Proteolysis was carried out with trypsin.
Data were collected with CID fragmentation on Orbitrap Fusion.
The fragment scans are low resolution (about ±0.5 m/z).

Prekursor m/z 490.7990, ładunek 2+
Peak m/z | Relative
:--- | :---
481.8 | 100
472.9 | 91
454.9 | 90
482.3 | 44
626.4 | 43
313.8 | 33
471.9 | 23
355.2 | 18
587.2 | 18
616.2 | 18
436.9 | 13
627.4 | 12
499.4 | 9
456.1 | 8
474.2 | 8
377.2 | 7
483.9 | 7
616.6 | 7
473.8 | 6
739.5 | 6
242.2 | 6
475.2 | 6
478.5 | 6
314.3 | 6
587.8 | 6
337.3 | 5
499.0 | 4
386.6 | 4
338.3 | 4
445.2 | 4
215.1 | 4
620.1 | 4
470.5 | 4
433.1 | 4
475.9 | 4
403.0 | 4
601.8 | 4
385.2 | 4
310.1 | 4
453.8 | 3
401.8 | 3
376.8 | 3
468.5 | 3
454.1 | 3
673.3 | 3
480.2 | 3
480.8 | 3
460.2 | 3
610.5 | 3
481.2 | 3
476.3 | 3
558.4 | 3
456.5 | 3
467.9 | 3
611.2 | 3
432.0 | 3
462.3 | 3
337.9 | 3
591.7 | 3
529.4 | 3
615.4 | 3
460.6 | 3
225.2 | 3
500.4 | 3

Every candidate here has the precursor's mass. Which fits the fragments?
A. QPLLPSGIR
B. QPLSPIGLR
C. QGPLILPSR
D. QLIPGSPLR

D, namely QLIPGSPLR.

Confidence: very high, 98%
Peak identities: 385.2 is y3+ | 529.4 is y5+ | 626.4 is y6+ | 313.8 is y6++ | 739.5 is y7+ | 242.2 is b2+ | 355.2 is b3+ | 225.2 is b2-NH3+ | 337.3 is b3-H2O+ | 481.8 is parent-H2O++ | 627.4 is y6+ isotope